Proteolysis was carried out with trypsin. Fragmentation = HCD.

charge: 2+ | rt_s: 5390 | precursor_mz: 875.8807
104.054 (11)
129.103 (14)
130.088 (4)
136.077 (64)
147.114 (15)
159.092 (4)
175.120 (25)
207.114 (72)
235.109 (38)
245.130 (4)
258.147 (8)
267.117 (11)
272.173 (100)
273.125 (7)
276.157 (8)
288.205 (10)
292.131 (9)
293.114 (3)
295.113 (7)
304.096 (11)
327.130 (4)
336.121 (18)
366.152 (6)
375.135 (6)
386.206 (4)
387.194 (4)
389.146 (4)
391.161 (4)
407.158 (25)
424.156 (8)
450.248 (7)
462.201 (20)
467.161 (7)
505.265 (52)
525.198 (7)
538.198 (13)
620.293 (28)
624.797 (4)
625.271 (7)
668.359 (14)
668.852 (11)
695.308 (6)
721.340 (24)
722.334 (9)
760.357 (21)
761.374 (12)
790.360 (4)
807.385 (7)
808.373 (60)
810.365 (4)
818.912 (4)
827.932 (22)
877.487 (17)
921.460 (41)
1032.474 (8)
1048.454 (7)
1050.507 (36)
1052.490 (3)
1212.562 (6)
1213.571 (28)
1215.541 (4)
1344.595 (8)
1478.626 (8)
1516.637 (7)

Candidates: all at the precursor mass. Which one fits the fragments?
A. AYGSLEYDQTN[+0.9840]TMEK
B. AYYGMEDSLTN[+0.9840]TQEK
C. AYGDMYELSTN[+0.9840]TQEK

C - AYGDMYELSTN[+0.9840]TQEK.

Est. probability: 0.99
Ions assigned:
- 104.054: imm M
- 129.103: y1-H2O+
- 130.088: y1-NH3+
- 136.077: imm Y
- 147.114: y1+
- 207.114: a2+
- 235.109: b2+
- 258.147: y2-H2O+
- 267.117: int. MY-CO
- 276.157: y2+
- 292.131: b3+
- 293.114: int. YE
- 295.113: int. MY
- 304.096: int. GDM
- 336.121: int. YGD
- 386.206: y3-H2O+
- 387.194: y3-NH3+
- 389.146: b4-H2O+
- 407.158: b4+
- 424.156: int. MYE
- 467.161: int. YGDM
- 505.265: y4+
- 538.198: b5+
- 620.293: y5+
- 721.340: y6+
- 790.360: y7-H2O+
- 808.373: y7+
- 921.460: y8+
- 1050.507: y9+
- 1213.571: y10+
- 1344.595: y11+